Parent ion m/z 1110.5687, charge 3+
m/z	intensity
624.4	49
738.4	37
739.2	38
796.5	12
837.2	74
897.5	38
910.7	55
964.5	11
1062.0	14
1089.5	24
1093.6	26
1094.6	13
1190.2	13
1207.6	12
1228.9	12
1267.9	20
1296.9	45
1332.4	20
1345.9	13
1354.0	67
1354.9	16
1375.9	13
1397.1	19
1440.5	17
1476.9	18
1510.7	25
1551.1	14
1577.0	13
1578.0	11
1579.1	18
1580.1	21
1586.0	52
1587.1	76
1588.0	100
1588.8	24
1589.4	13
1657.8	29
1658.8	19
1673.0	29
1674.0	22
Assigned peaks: 796.5 y4; 1228.9 y5 +K(+304.21); 1375.9 y6 +F; 1476.9 y7 +T; 739.2 y7^2; 1673.0 y9 +PV; 837.2 y9^2; 910.7 y10^2 +F; 1062.0 y13^2 +SSE; 1296.9 y17^2; 1354.0 y18^2 +N; 624.4 b3 +(+304.21)-GFD; 738.4 b4 +N; 964.5 b6 +PE; 1093.6 b7 +E; 1207.6 b8 +N; 1510.7 b11 +SSE; 1657.8 b12 +F; 1267.9 b17^2; 1332.4 b18^2 +E; 1397.1 b19^2 +E; 1440.5 b20^2 +S; 1094.6 b7+i; 1658.8 b12+i; 1674.0 y9+i
Leading candidate: (+304.21)-GFDNPEENSSEFPVTFK(+304.21)EESK(+304.21) (confident)
Monoisotopic mass: 3328.6921 Da
Mass error: -2.4 ppm
Intensity explained: 61%
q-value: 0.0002
Source protein: MAX gene-associated protein (MGA, Q8IWI9)
Residues the ladder does not order: G1-D3, P5-E6, S9-E11, P13-V14

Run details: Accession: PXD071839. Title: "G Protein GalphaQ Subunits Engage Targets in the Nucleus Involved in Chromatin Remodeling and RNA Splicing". The material is from Homo sapiens. Enzyme: trypsin. Instrument used: Orbitrap Fusion. Fragmentation used: CID. Fragment m/z values are accurate only to about 0.5.